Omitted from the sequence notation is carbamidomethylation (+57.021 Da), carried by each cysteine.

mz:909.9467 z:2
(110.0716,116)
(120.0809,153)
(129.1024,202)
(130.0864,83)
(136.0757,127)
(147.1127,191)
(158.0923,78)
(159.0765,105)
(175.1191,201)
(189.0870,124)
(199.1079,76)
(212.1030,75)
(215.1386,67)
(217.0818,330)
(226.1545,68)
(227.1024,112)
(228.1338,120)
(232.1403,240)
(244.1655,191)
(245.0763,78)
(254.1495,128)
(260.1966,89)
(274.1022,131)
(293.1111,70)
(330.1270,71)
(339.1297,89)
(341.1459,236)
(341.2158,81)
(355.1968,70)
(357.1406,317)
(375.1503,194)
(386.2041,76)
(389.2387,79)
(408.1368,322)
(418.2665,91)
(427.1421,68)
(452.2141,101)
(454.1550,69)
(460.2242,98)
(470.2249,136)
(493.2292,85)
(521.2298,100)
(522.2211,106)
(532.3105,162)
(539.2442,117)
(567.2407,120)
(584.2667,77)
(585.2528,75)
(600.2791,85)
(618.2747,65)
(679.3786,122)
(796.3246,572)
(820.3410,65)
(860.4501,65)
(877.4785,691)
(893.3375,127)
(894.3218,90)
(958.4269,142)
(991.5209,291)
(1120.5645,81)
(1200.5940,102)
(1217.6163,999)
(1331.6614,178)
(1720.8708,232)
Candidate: SEGTLNPENPTFNSALK, 0.99
Modified residues: none; Formula: C78H123N21O29; Error: -0.4 ppm; Matched intensity: 59%; Bonds covered: 13 of 16; Neutral mass: 1817.879 Da; Stretches of unproven order: S1-E2, P10-T11, S14-A15
Peak assignments:
120.0809 → Imm-F
129.1024 → y1-H2O
130.0864 → y1-NH3
147.1127 → y1
159.0765 → internal GT
189.0870 → a2
199.1079 → internal PT
212.1030 → internal NP
215.1386 → internal TL
217.0818 → b2
227.1024 → internal PE
228.1338 → internal LN
260.1966 → y2
274.1022 → b3
341.1459 → internal NPE
357.1406 → b4-H2O
375.1503 → b4
386.2041 → internal GTLN
418.2665 → y4
470.2249 → b5-H2O
532.3105 → y5
539.2442 → internal PENPT
584.2667 → b6-H2O
585.2528 → b6-NH3
679.3786 → y6
860.4501 → y8-NH3
877.4785 → y8
991.5209 → y9
1120.5645 → y10
1200.5940 → y11-NH3
1217.6163 → y11
1331.6614 → y12

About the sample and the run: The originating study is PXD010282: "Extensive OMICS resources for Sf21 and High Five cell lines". Organisms in this study: Spodoptera frugiperda and Trichoplusia ni. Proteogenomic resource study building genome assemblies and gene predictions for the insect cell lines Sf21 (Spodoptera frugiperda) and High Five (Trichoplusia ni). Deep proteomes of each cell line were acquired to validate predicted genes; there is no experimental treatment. The digestion used trypsin. Fragment m/z values are singly charged equivalents where a charge could be assigned, and as recorded otherwise.